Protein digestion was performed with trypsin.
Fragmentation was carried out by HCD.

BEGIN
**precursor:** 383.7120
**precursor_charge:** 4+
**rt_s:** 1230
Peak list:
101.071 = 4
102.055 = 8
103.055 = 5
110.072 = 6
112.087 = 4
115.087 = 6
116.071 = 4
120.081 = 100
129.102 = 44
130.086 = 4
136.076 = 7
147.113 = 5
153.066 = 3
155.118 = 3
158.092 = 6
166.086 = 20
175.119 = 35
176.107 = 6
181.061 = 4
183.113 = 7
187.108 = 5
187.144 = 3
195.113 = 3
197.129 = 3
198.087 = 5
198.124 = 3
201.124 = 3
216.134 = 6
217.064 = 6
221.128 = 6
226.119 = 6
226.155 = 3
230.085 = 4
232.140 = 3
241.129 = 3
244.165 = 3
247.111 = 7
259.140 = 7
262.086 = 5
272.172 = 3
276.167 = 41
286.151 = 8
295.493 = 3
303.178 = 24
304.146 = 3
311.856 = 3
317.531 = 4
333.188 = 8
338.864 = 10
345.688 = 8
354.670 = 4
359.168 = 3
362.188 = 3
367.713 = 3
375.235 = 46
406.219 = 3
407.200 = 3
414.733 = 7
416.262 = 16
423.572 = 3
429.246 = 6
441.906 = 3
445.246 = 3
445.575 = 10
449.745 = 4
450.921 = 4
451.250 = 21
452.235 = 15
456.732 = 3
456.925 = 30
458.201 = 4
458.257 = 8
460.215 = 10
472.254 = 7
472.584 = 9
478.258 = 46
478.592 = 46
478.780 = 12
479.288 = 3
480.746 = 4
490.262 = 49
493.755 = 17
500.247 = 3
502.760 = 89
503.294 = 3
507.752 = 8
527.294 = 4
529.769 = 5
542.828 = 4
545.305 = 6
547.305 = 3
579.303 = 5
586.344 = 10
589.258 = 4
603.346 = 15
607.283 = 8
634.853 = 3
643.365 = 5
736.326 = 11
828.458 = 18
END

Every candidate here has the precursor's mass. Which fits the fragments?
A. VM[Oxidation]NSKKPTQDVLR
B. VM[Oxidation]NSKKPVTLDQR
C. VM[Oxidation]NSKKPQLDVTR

VM[Oxidation]NSKKPQLDVTR (C).

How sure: 0.99
Assigned peaks: 175.12 (y1) | 276.17 (y2) | 375.24 (y3) | 490.26 (y4) | 603.35 (y5) | 828.46 (y7) | 414.73 (y7^2+) | 478.78 (y8^2+) | 542.83 (y9^2+) | 586.34 (y10^2+) | 643.37 (y11^2+) | 429.25 (y11^3+) | 478.26 (y12^3+) | 247.11 (b2) | 579.30 (b10^2+) | 158.09 (y1-NH3) | 259.14 (y2-NH3) | 472.25 (y4-H2O) | 406.22 (y7-NH3^2+) | 634.85 (y11-NH3^2+) | 183.11 (b2-CH4SO) | 456.73 (b8-NH3^2+) | 367.71 (precursor-CH4SO^4+) | 101.07 (Imm-Q) | 112.09 (Imm-R-NH3) | 478.59 (y12^3+ iso1)